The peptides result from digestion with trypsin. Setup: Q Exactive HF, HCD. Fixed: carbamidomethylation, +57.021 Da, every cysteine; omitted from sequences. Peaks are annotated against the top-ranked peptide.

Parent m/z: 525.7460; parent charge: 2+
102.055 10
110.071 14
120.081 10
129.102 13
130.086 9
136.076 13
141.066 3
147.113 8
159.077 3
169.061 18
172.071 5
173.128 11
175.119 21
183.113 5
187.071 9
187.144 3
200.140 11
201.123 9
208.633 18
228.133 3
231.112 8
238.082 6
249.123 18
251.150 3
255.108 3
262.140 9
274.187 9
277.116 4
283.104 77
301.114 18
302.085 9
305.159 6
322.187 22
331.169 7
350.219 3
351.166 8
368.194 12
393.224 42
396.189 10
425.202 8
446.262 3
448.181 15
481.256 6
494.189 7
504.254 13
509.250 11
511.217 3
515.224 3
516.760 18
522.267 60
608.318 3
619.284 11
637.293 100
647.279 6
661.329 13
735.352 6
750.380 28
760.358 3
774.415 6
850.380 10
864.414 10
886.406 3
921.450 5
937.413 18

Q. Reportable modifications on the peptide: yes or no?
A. No, none.

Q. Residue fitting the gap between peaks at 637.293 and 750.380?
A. The gap equals 113.087 and corresponds to leucine or isoleucine (L/I), which has a residue mass of 113.084.

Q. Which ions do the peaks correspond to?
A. y1 = 175.119 | y2 = 322.187 | y3 = 393.224 | y4 = 522.267 | y5 = 637.293 | y6 = 750.380 | y7 = 864.414 | y8 = 921.450 | b2 = 187.071 | b3 = 301.114 | y2-NH3 = 305.159 | y4-H2O = 504.254 | y5-H2O = 619.284 | b2-H2O = 169.061 | b3-H2O = 283.104 | b4-H2O = 396.189 | b5-H2O = 511.217 | a1 = 102.055 | a2 = 159.077 | int. GN = 172.071 | int. NL-CO = 200.140 | int. NL = 228.133 | F immonium = 120.081

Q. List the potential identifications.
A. EGNLDEAFR
Estimated confidence: near certain

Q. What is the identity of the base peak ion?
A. The signal at m/z 637.293 corresponds to y5, namely the last 5 residues (DEAFR), charge 1+.

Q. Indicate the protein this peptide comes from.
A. Pentatricopeptide repeat-containing protein At3g54980, mitochondrial (At3g54980, Q9SV46), residues 807 to 815; the same sequence is also encoded elsewhere (other genes: 1).

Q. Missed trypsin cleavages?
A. It has none.

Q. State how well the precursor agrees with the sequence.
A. The computed m/z is 525.7462; the error is therefore -0.3 ppm.